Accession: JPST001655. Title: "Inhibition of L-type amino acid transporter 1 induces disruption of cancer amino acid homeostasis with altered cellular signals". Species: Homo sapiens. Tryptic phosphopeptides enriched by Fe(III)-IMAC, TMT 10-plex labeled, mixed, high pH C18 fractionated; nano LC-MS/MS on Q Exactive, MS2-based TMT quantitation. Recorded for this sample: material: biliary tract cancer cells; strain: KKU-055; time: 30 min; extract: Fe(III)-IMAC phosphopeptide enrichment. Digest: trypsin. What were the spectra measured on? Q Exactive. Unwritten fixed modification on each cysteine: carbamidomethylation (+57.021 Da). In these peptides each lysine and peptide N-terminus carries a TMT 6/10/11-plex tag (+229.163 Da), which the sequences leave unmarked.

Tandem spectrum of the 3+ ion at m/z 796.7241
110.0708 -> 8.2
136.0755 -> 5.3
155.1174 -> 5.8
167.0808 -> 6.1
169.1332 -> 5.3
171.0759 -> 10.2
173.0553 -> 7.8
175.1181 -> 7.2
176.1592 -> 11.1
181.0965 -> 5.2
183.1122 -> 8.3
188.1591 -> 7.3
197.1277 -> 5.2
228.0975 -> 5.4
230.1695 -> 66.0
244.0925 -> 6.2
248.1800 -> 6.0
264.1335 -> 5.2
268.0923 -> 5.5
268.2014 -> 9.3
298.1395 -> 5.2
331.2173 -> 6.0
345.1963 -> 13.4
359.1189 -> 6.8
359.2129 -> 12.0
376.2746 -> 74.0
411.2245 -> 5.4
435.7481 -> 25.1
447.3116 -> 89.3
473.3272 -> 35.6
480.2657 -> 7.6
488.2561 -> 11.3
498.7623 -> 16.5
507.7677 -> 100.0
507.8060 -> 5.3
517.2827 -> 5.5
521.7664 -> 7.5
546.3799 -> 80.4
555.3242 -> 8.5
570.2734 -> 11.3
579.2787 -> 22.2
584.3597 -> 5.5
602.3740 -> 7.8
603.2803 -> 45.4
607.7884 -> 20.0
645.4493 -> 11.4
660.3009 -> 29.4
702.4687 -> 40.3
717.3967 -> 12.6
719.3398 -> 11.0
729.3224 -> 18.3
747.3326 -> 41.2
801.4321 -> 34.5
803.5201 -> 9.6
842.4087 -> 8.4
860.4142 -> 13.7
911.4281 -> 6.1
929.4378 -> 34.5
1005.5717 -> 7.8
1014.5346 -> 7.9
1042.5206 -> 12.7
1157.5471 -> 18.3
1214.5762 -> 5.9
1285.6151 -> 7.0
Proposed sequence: EEDGSLS(ph)LDGADSTGVVAK
Chance of being right: 99%
Chemical formula: C91[13C]8H165N22[15N]2O41P
Calculated monoisotopic mass: 2387.1511 Da
Error: -0.3 ppm
Bond coverage: 13 of 18
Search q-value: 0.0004
Protein: Transcription intermediary factor 1-beta (TRIM28, Q13263)
Protein's organism: Homo sapiens
Measured neutral mass: 2387.150 Da
Ion assignments:
110.0708 -> 8.2 "?"
136.0755 -> 5.3 "?"
155.1174 -> 5.8 "?"
167.0808 -> 6.1 "?"
169.1332 -> 5.3 "?"
171.0759 -> 10.2 "?"
173.0553 -> 7.8 "internal DG"
175.1181 -> 7.2 "?"
176.1592 -> 11.1 "?"
181.0965 -> 5.2 "?"
183.1122 -> 8.3 "?"
188.1591 -> 7.3 "?"
197.1277 -> 5.2 "?"
228.0975 -> 5.4 "?"
230.1695 -> 66.0 "cleaved tag"
244.0925 -> 6.2 "internal DGA"
248.1800 -> 6.0 "?"
264.1335 -> 5.2 "?"
268.0923 -> 5.5 "?"
268.2014 -> 9.3 "?"
298.1395 -> 5.2 "?"
331.2173 -> 6.0 "a1"
345.1963 -> 13.4 "?"
359.1189 -> 6.8 "internal DGAD"
359.2129 -> 12.0 "b1"
376.2746 -> 74.0 "y1"
411.2245 -> 5.4 "?"
435.7481 -> 25.1 "?"
447.3116 -> 89.3 "y2"
473.3272 -> 35.6 "?"
480.2657 -> 7.6 "?"
488.2561 -> 11.3 "b2"
498.7623 -> 16.5 "?"
507.7677 -> 100.0 "?"
507.8060 -> 5.3 "?"
517.2827 -> 5.5 "?"
521.7664 -> 7.5 "?"
546.3799 -> 80.4 "y3"
555.3242 -> 8.5 "?"
570.2734 -> 11.3 "?"
579.2787 -> 22.2 "?"
584.3597 -> 5.5 "?"
602.3740 -> 7.8 "?"
603.2803 -> 45.4 "b3"
607.7884 -> 20.0 "?"
645.4493 -> 11.4 "y4"
660.3009 -> 29.4 "b4"
702.4687 -> 40.3 "y5"
717.3967 -> 12.6 "?"
719.3398 -> 11.0 "a5"
729.3224 -> 18.3 "b5-H2O"
747.3326 -> 41.2 "b5"
801.4321 -> 34.5 "?"
803.5201 -> 9.6 "y6"
842.4087 -> 8.4 "b6-H2O"
860.4142 -> 13.7 "b6"
911.4281 -> 6.1 "?"
929.4378 -> 34.5 "b7-H3PO4"
1005.5717 -> 7.8 "y8"
1014.5346 -> 7.9 "?"
1042.5206 -> 12.7 "b8-H3PO4"
1157.5471 -> 18.3 "b9-H3PO4"
1214.5762 -> 5.9 "b10-H3PO4"
1285.6151 -> 7.0 "b11-H3PO4"